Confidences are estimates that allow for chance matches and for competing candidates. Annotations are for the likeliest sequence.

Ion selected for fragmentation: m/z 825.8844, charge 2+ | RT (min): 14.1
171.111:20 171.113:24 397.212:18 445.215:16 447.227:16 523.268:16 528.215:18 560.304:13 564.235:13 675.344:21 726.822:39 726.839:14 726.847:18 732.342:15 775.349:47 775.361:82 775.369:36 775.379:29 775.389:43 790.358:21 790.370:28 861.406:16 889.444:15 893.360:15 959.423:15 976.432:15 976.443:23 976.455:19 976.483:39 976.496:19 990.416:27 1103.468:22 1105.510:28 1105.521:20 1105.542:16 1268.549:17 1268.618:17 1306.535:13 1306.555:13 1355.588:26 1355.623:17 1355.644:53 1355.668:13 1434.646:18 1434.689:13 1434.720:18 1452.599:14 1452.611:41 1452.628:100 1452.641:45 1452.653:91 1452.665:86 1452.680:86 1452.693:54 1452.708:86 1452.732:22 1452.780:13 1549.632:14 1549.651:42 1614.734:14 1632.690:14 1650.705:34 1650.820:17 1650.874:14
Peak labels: 1452.653 (y13); 775.349 (y14++); 1549.651 (y14); 726.822 (y13++); 1105.510 (y10); 1355.588 (y12); 171.113 (a2); 790.358 (y7); 675.344 (y6); 976.455 (y9); 1434.646 (y13-H2O); 1268.549 (y11); 861.406 (b8); 447.227 (y4); 445.215 (y8++); 976.432 (b9); 959.423 (y9-NH3); 889.444 (y8); 564.235 (int. PSYES); 560.304 (y5)
Call: TPPSYESVDDINADK
Confidence in the match: 99%
Modifications: none
Calculated monoisotopic mass: 1649.7421 Da
Mass error: +7.4 ppm
Share of listed intensity explained: 28%
Backbone bonds with an ion: 11 of 14
Organism: Homo sapiens

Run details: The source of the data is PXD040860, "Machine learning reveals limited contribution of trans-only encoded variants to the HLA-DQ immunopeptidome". Organism: Homo sapiens. Recorded for this sample: run type: fraction series; strain: IHW09063; material: HLA-homozygous B lymphoblastoid cells; medium: RPMI with 15% fetal bovine serum and sodium pyruvate; extract: HLA-DQ-bound peptides (SPVL3 antibody affinity eluate); fraction: RP-HPLC fraction 18. Digestion enzyme: none used. MS used: TripleTOF 5600.